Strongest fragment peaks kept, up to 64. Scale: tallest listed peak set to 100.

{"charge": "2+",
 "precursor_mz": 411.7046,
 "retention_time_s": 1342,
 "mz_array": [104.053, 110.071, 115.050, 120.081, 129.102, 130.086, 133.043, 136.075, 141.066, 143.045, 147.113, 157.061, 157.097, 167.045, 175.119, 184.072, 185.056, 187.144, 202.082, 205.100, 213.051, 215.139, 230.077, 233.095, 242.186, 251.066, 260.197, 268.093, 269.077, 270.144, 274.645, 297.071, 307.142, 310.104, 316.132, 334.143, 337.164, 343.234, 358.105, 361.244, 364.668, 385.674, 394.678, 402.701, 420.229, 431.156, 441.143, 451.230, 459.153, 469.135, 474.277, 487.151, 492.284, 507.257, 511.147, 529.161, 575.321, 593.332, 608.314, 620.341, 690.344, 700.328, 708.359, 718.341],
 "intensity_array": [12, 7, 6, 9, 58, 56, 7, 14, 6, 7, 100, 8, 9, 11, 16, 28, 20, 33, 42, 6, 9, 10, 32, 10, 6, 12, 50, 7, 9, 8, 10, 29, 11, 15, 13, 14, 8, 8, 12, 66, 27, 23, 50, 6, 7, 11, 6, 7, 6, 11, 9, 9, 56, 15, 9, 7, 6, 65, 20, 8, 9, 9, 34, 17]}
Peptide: NDTMTIK
Est. probability: 0.99
Formula: C33H59N9O13S
Precursor error: -0.8 ppm
Share of listed intensity explained: 58%
Cleavages seen: 6 of 6
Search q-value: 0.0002
Protein match: Lysophospholipase, putative (BN1205_033790, B9QG70)
Neutral mass: 821.395 Da
Residues the ladder does not order: none
Peak assignments:
104.053 → imm M
129.102 → y1-H2O
130.086 → y1-NH3
147.113 → y1
187.144 → int. TI-CO
202.082 → a2
205.100 → int. TM-CO
213.051 → b2-NH3
215.139 → int. TI
230.077 → b2
233.095 → int. TM
242.186 → y2-H2O
260.197 → y2
316.132 → int. TMT-H2O
334.143 → int. TMT
343.234 → y3-H2O
361.244 → y3
402.701 → p-H2O(2+)
474.277 → y4-H2O
492.284 → y4
575.321 → y5-H2O
593.332 → y5
690.344 → y6-H2O
708.359 → y6

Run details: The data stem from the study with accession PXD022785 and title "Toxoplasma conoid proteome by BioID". Organism: Toxoplasma gondii RH. Experimental condition: strain: RH Δku80 TATi; material: tachyzoites; treatment: biotin; dose: 150 µM; time: 24 h; medium: ED1 medium in human foreskin fibroblasts; extract: streptavidin pulldown. Protein cleavage by trypsin. Instrument | Q Exactive.